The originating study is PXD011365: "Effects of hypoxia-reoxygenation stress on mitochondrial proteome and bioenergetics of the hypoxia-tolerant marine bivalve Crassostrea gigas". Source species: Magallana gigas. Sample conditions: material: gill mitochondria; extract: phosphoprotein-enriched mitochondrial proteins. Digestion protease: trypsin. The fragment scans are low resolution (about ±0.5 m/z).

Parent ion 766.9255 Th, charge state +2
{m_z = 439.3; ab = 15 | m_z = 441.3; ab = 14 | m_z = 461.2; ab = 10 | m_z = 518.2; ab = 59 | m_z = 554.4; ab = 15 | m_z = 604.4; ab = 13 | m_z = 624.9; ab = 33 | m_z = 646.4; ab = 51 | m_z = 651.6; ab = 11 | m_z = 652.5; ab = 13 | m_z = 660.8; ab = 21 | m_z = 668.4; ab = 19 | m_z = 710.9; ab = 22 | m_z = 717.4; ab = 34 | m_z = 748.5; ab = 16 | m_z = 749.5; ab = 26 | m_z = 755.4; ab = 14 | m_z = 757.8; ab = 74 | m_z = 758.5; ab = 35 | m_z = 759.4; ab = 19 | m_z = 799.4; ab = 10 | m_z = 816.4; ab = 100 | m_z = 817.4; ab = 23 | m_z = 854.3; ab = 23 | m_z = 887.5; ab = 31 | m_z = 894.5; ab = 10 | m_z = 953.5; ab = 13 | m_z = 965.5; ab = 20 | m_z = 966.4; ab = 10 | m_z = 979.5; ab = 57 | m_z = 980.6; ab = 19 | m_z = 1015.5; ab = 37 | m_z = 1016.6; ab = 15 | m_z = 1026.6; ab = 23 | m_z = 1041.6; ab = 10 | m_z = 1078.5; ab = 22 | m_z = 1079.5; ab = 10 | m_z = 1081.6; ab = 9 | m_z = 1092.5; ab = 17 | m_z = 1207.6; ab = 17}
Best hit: LVLDLYGLQGNTAR (firm)
Formula: C68H113N19O21
Calculated mass: 1531.8358 Da
Precursor error: +0.4 ppm
Intensity explained: 64%
Bond coverage: 9 of 13
Neutral mass: 1531.836 Da
Order taken from the database: L1-V2, N11-R14
Explained peaks: b4 441.3 | y4 461.2 | y5 518.2 | b5 554.4 | y11(2+) 604.4 | y6 646.4 | y12(2+) 660.8 | b6 717.4 | prec-H2O(2+) 757.8 | y7 759.4 | y8-NH3 799.4 | y8 816.4 | y8+i 817.4 | b8 887.5 | y9 979.5 | y9+i 980.6 | b9 1015.5 | b9+i 1016.6 | y10 1092.5 | y11 1207.6